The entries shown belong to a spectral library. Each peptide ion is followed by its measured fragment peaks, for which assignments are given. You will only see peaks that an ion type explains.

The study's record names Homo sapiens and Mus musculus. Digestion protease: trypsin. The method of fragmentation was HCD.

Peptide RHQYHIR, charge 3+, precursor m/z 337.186
110.07; 100 = immonium H
136.08; 62 = immonium Y
147.59; 37 = b2^2
175.12; 59 = y1
211.62; 55 = b3^2
213.13; 34 = y3^2
288.20; 69 = y2
294.17; 57 = b2
331.51; 47 = precursor-17^3
425.26; 90 = y3
Confidence: 0.95